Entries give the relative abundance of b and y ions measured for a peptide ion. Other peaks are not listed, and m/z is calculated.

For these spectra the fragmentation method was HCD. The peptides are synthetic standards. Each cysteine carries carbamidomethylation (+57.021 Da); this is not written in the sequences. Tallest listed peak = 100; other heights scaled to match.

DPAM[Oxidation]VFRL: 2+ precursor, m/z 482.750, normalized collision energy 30
* 132.102 [7] y1
* 213.087 [39] b2
* 284.124 [38] b3
* 288.203 [17] y2
* 376.710 [16] y6 2+
* 417.202 [24] b7 2+
* 425.236 [100] y7 2+
* 431.159 [27] b4
* 435.271 [46] y3
* 530.228 [13] b5
* 534.340 [64] y4
* 681.375 [76] y5
* 752.412 [58] y6

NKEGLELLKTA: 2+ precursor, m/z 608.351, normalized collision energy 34
* 191.103 [98] y2
* 243.145 [67] b2
* 319.198 [100] y3
* 372.188 [81] b3
* 432.282 [32] y4
* 542.293 [60] b5
* 545.366 [16] y5
* 551.329 [21] y10 2+
* 563.827 [21] b10 2+
* 671.336 [18] b6
* 784.420 [65] b7
* 844.514 [33] y8
* 897.504 [91] b8
* 973.556 [53] y9
* 1025.599 [21] b9

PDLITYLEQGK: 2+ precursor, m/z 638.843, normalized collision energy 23
* 147.113 [2] y1
* 204.134 [9] y2
* 213.087 [42] b2
* 326.171 [72] b3
* 332.193 [10] y3
* 439.255 [51] b4
* 461.235 [18] y4
* 532.803 [1] y9 2+
* 540.303 [16] b5
* 574.320 [18] y5
* 703.366 [8] b6
* 737.383 [33] y6
* 816.450 [7] b7
* 838.430 [100] y7
* 945.493 [4] b8
* 951.515 [30] y8
* 1064.599 [22] y9
* 1073.551 [3] b9
* 1179.626 [11] y10

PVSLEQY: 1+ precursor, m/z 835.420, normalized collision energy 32
* 182.081 [11] y1
* 197.128 [49] b2
* 284.160 [100] b3
* 310.140 [22] y2
* 397.245 [28] b4
* 439.182 [6] y3
* 526.287 [44] b5
* 654.346 [15] b6

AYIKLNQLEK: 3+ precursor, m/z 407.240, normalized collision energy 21
* 147.113 [2] y1
* 235.108 [10] b2
* 276.155 [1] y2
* 389.239 [2] y3
* 436.764 [16] y7 2+
* 493.306 [100] y8 2+
* 517.298 [1] y4
* 574.837 [33] y9 2+
* 631.341 [3] y5
* 744.425 [15] y6
* 872.520 [4] y7